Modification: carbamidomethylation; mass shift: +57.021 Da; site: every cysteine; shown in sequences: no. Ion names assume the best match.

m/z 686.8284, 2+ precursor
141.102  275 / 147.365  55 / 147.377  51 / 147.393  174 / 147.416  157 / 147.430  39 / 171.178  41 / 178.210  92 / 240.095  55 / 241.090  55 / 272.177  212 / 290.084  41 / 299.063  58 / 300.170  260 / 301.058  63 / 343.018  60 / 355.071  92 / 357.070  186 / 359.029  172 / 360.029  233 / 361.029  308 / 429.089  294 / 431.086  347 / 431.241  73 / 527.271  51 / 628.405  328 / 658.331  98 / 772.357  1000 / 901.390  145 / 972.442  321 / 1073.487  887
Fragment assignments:
m/z 431.241: y3 +QQR
m/z 772.357: y6 +PED
m/z 901.390: y7 +E
m/z 972.442: y8 +A
m/z 1073.487: y9 +T
m/z 300.170: b2 +IW
m/z 272.177: a2
First choice: IWTAEPEDQQR
Estimated confidence: 99%
Modifications: none; Formula: C59H89N17O21; Calculated mass: 1371.6419 Da; Explained intensity: 47%; Backbone bonds with an ion: 5 of 10; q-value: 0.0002; Order not fixed by the main ion series: I1-W2, P6-D8, Q9-R11

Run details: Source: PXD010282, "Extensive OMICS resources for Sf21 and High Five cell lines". Species in the dataset: Spodoptera frugiperda and Trichoplusia ni. Sample conditions: strain: High Five; material: cells; extract: tryptic peptides, high pH reversed-phase prefractionated; method: MaxQuant Andromeda peak list, HCD FTMS. The digesting enzyme was trypsin. Multiply charged fragments may be listed at their singly charged m/z, since the data were charge-deconvoluted.